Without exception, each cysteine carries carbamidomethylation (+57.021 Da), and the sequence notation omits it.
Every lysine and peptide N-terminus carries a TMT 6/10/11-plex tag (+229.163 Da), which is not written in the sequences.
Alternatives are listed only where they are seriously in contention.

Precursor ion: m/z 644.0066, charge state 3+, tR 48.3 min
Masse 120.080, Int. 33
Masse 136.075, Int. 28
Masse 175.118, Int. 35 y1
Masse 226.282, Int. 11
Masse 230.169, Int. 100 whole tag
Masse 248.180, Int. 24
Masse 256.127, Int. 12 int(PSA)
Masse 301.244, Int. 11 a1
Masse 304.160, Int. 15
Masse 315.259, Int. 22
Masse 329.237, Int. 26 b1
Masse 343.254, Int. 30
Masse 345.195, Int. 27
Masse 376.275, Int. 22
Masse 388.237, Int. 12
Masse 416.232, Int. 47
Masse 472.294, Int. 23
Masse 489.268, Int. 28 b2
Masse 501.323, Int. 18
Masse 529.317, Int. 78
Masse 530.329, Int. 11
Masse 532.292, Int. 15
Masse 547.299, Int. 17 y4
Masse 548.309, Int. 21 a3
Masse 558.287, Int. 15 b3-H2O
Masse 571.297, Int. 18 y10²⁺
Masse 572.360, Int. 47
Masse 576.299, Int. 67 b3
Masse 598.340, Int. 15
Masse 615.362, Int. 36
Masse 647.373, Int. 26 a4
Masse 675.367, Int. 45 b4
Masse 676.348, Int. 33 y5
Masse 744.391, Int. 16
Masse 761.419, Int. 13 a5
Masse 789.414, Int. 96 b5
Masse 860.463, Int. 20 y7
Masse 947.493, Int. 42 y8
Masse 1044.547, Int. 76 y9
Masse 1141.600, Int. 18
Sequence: VCSVNPPSAIEMQLR
Conf.: 99%
Chemical formula: C79[13C]4H141N22[15N]O25S2 | Theoretical neutral mass: 1929.0015 Da | Precursor mass error: -1.8 ppm | Bonds covered: 11 of 14 | Protein match: Protein ITPRID2 (ITPRID2, P28290) | Species: Homo sapiens

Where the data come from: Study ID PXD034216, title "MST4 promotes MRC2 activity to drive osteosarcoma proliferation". The sample derives from Homo sapiens. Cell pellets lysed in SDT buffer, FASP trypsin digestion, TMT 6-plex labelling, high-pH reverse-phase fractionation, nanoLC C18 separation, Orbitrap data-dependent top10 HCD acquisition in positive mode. Experimental condition: strain: SaOS-2; material: osteosarcoma cells; tmt mix: MST4 overexpression and empty vector control, three replicates each. Proteolysis was carried out with trypsin. Instrument used: Orbitrap Fusion. Fragmentation used: HCD.